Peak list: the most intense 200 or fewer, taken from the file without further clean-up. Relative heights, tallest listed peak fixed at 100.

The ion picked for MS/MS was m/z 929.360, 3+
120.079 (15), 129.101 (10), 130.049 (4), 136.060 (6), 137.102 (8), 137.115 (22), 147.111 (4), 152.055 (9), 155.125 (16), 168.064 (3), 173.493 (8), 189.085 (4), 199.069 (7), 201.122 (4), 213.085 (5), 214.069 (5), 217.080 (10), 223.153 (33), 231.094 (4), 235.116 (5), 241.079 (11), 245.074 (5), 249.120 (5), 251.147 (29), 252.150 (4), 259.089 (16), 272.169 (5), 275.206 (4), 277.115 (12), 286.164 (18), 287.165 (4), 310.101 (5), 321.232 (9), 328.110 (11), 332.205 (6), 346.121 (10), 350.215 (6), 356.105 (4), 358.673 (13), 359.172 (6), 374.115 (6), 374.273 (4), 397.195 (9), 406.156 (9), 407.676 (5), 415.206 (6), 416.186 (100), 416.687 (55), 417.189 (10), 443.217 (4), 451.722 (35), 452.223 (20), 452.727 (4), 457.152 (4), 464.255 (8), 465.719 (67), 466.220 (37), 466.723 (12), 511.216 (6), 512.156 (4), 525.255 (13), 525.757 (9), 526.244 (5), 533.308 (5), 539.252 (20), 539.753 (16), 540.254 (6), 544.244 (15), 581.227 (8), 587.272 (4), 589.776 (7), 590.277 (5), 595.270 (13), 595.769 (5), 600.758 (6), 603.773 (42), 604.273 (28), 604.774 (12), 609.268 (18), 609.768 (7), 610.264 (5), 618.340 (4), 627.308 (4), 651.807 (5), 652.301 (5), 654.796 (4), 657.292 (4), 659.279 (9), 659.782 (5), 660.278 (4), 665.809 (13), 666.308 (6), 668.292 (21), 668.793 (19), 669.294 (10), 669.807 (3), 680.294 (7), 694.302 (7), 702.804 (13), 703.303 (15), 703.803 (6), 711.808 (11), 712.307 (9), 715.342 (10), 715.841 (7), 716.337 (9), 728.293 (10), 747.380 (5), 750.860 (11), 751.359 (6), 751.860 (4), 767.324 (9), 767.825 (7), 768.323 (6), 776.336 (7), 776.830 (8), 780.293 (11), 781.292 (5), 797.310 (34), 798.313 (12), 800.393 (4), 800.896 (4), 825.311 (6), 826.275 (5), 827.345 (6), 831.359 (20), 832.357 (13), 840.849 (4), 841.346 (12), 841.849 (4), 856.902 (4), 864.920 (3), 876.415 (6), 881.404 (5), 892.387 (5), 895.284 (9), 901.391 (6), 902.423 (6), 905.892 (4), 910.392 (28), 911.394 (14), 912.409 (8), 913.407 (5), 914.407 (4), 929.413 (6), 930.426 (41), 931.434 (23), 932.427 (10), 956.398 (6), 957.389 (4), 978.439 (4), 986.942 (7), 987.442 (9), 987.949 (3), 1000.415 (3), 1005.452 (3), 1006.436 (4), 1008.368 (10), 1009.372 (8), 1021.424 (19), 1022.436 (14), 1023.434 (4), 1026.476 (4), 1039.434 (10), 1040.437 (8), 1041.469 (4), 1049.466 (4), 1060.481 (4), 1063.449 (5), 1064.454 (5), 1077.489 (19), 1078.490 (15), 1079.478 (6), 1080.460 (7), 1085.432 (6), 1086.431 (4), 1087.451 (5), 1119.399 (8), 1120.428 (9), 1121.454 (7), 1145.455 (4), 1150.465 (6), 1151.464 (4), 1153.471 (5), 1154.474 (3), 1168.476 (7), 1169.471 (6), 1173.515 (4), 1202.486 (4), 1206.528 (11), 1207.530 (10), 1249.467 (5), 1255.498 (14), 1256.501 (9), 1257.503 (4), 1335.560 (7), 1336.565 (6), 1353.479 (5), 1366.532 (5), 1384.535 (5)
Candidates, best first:
  HIVNHDDVFEESEELS(+79.97)S(+79.97)DEEMK(+8.01), probability 0.98
Formula: C103[13C]6H166N26[15N]2O51P2S
Monoisotopic mass: 2785.0595 Da
Matched intensity: 52%
Taxon: Homo sapiens
Measured neutral mass: 2785.058 Da
Labelled peaks: F immonium 120.079; y1-H2O 137.115; y1 155.125; internal-ES-CO 189.085; internal-ES-H2O 199.069; internal-ES 217.080; a2 223.153; internal-EE-CO 231.094; internal-EE-H2O 241.079; internal-DE 245.074; internal-FE-CO 249.120; b2 251.147; b2 isotope 252.150; internal-EE 259.089; internal-FE 277.115; y2 286.164; y2 isotope 287.165; internal-EES-H2O 328.110; b3-H2O 332.205; internal-EES 346.121; b3 350.215; internal-DEE-H2O 356.105; b6 2+ 358.673; b6 2+ isotope 359.172; internal-DEE 374.115; y3-H2O 397.195; internal-FEE 406.156; b7-NH3 2+ 407.676; y3 415.206; b7 2+ 416.186; b7 2+ isotope 416.687; b7 2+ 2nd isotope 417.189; b4 464.255; b8 2+ 465.719; b8 2+ isotope 466.220; b8 2+ 2nd isotope 466.723; y4-H2O 526.244; b9 2+ 539.252; b9 2+ isotope 539.753; b9 2+ 2nd isotope 540.254; y4 544.244; b10 2+ 603.773; b10 2+ isotope 604.273; b10 2+ 2nd isotope 604.774; b11 2+ 668.292; b11 2+ isotope 668.793; b11 2+ 2nd isotope 669.294; b11 2+ 3rd isotope 669.807; b12-H2O 2+ 702.804; b12-NH3 2+ 703.303; b12-NH3 2+ isotope 703.803; b12 2+ 711.808; b12 2+ isotope 712.307; y6-H3PO4 728.293; b13-H2O 2+ 767.324; b13-H2O 2+ isotope 767.825; b13-H2O 2+ 2nd isotope 768.323; b13 2+ 776.336; b13 2+ isotope 776.830; y6 826.275; b7 831.359; b7 isotope 832.357; b14 2+ 840.849; y7-H3PO4 895.284; y8-H3PO4 1008.368; y8-H3PO4 isotope 1009.372; b9-NH3 1060.481; b9 1077.489; b9 isotope 1078.490; b9 2nd isotope 1079.478; b10 1206.528; b10 isotope 1207.530; y11-H3PO4 1353.479

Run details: The sample was sourced from Homo sapiens. The spectra were recorded on Orbitrap Fusion.